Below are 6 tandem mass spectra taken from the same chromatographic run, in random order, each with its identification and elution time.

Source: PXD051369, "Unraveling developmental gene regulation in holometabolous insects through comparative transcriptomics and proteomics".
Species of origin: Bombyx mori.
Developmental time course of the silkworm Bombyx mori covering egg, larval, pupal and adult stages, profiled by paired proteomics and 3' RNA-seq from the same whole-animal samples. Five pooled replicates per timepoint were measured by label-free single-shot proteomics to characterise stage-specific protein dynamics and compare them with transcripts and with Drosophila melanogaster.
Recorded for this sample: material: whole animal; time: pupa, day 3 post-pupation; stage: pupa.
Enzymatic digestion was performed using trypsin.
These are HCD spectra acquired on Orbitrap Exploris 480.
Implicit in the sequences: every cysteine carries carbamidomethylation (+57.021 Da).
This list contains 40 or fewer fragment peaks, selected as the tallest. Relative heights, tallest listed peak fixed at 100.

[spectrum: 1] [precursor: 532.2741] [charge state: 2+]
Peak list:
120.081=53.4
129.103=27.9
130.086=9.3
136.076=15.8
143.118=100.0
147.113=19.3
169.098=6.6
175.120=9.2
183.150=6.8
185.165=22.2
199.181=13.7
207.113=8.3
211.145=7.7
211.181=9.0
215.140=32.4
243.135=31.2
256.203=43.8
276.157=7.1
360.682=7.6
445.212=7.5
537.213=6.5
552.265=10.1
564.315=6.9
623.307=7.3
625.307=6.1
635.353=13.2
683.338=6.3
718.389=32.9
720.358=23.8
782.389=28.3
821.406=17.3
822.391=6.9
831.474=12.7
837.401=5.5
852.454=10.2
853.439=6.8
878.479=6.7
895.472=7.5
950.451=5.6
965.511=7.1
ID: IETPAFEEK
Chance of being right: 90%
Peak assignments: F immonium at 120.081 | a2 at 215.140 | b2 at 243.135 | y1-H2O at 129.103 | y6 at 720.358 | y1 at 147.113 | y7 at 821.406 | y4 at 552.265 | y1-NH3 at 130.086 | y6²⁺ at 360.682 | internal-PAFE at 445.212 | y5 at 623.307 | y2 at 276.157 | y8 at 950.451
Eluted at 69.7 min

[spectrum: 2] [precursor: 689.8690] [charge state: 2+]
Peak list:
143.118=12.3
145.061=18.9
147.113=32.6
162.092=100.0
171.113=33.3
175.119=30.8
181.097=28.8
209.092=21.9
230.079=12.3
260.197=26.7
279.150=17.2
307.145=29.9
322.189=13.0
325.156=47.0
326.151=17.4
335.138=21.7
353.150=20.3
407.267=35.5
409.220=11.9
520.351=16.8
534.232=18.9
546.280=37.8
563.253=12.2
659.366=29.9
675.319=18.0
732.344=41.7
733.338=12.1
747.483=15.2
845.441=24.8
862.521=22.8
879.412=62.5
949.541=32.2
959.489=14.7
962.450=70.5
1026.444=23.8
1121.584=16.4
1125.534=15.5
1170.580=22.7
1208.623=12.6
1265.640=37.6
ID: IGSGDSN[+0.9840]NLLFLK
Chance of being right: 90%
Also possible: IGSGDSNN[+0.9840]LLFLK (confidence 5%)
The site of the modification is ambiguous.
Peak assignments, assuming the first: y12 at 1265.640 | y3 at 407.267 | b2 at 171.113 | y1 at 147.113 | y8 at 949.541 | y2 at 260.197 | y4 at 520.351 | y10 at 1121.584 | y6 at 747.483 | y11 at 1208.623 | a2 at 143.118
Eluted at 94.6 min

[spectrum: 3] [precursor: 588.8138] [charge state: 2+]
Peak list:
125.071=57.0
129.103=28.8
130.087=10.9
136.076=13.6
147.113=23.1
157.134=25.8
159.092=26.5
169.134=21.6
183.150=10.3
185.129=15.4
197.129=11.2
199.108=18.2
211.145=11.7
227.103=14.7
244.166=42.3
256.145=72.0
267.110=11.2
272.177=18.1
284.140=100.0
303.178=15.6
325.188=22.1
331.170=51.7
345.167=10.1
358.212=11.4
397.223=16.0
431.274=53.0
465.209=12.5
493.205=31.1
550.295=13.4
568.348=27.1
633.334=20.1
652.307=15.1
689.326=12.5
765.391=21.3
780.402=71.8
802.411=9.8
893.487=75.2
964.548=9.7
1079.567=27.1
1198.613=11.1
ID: PWIFSDQRK
Chance of being right: 99%
Peak assignments: b2 at 284.140 | y7 at 893.487 | a2 at 256.145 | y6 at 780.402 | y3 at 431.274 | y1-H2O at 129.103 | y8 at 1079.567 | W immonium at 159.092 | y1 at 147.113 | y5 at 633.334 | b3 at 397.223 | y1-NH3 at 130.087
Eluted at 78.9 min

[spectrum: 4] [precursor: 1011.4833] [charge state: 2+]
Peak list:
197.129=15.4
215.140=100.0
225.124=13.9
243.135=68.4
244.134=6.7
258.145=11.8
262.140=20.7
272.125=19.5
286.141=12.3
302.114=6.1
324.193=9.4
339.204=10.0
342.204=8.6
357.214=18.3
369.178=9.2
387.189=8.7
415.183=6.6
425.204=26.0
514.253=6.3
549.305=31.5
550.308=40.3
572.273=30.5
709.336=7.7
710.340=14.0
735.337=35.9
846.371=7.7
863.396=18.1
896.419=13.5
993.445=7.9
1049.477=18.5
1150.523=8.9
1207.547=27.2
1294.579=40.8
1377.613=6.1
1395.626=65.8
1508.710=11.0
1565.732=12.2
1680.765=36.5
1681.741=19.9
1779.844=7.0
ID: EIVN[+0.9840]GITSGTWQYFYDK
Chance of being right: 99%
Peak assignments: a2 at 215.140 | b2 at 243.135 | y11 at 1395.626 | y10 at 1294.579 | y14 at 1680.765 | y5 at 735.337 | y4 at 572.273 | y9 at 1207.547 | y3 at 425.204 | y2 at 262.140 | internal-VN[+0.9840]G at 272.125 | y7 at 1049.477 | y6 at 863.396 | b2-H2O at 225.124 | internal-N[+0.9840]GI at 286.141 | y13 at 1565.732 | y12 at 1508.710 | b3-H2O at 324.193 | y8 at 1150.523 | internal-N[+0.9840]GIT at 387.189 | b3 at 342.204 | y6-NH3 at 846.371 | b5 at 514.253 | y11-H2O at 1377.613
Eluted at 104.2 min

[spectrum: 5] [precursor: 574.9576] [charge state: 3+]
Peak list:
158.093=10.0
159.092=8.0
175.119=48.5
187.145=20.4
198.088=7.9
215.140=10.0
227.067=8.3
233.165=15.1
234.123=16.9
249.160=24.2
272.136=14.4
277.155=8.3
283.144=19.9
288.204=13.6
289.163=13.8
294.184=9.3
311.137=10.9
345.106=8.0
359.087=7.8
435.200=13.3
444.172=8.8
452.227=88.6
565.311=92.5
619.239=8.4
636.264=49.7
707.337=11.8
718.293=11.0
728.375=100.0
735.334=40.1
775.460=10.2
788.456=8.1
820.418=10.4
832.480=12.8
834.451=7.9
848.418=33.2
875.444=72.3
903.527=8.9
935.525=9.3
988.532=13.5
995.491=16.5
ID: KYDNDVLFYIYNR
Chance of being right: 99%
Peak assignments: y5 at 728.375 | y4 at 565.311 | y3 at 452.227 | y6 at 875.444 | b5 at 636.264 | y1 at 175.119 | b6 at 735.334 | b7 at 848.418 | internal-YI-CO at 249.160 | internal-FY-CO at 283.144 | b8 at 995.491 | y2-NH3 at 272.136 | y2 at 289.163 | y7 at 988.532 | y3-NH3 at 435.200 | a6 at 707.337 | internal-FY at 311.137 | a7 at 820.418 | y1-NH3 at 158.093 | internal-DNDV at 444.172 | b5-NH3 at 619.239 | internal-YI at 277.155 | internal-DND at 345.106
Eluted at 93.3 min

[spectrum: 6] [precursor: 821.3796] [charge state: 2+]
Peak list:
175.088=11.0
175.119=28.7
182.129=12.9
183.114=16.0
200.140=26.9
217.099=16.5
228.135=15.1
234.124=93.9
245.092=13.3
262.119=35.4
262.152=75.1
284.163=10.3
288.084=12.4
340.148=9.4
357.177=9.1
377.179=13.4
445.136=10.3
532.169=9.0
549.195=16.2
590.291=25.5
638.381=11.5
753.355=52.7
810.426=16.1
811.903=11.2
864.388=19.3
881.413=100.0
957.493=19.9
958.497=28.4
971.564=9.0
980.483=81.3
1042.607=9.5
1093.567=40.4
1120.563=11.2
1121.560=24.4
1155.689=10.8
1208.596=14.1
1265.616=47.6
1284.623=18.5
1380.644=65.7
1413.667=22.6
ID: NFN[+0.9840]GDLVQYNVDSR
Chance of being right: 99%
Peak assignments: y7 at 881.413 | a2 at 234.124 | y8 at 980.483 | y2 at 262.152 | y12 at 1380.644 | y6 at 753.355 | y11 at 1265.616 | y9 at 1093.567 | b2 at 262.119 | y1 at 175.119 | internal-VQ-CO at 200.140 | y5 at 590.291 | y7-NH3 at 864.388 | b5 at 549.195 | internal-VQ at 228.135 | y10 at 1208.596 | y3 at 377.179 | b2-NH3 at 245.092 | internal-N[+0.9840]GD at 288.084 | b5-NH3 at 532.169
Eluted at 76.6 min